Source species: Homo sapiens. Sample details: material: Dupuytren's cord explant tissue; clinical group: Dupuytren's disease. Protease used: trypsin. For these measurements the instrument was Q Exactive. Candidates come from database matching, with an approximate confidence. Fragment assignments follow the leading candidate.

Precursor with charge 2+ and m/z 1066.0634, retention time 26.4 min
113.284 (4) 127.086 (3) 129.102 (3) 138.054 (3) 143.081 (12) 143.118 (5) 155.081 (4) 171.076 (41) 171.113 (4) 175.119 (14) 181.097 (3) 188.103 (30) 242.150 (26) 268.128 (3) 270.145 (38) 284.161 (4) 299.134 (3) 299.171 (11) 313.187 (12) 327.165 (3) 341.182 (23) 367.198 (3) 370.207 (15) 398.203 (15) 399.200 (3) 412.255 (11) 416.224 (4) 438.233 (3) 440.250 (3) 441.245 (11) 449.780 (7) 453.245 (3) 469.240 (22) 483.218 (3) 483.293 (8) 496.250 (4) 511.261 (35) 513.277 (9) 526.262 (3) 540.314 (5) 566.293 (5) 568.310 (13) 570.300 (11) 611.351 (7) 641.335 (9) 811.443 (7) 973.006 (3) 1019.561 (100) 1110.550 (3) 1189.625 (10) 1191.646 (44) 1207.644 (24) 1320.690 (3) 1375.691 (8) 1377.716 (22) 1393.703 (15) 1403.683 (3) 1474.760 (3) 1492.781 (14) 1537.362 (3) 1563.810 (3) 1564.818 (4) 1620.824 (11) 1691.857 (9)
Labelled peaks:
- a2, 143.12
- b2, 171.11
- y1, 175.12
- int(GIA), 242.15
- int(GPP(+15.99)), 268.13
- int(P(+15.99)GV), 270.15
- b3, 284.16
- int(VAGA), 299.17
- a4, 313.19
- b4, 341.18
- int(P(+15.99)GVAG), 398.20
- y4-17, 399.20
- a5, 412.26
- y4, 416.22
- b5, 440.25
- int(P(+15.99)GVAGA), 469.24
- y5-17, 496.25
- y5, 513.28
- a7, 540.31
- b7, 568.31
- y6, 570.30
- y7, 641.34
- y9, 811.44
- y13, 1207.64
- b15, 1320.69
- y15-18, 1375.69
- y15, 1393.70
- y16-18, 1474.76
- y16, 1492.78
- y17, 1563.81
- y17+i, 1564.82
- y18, 1620.82
- y19, 1691.86
Peptide: GLP(+15.99)GVAGAVGEP(+15.99)GP(+15.99)LGIAGPP(+15.99)GAR - likely, 70%
Observed mass: 2130.112 Da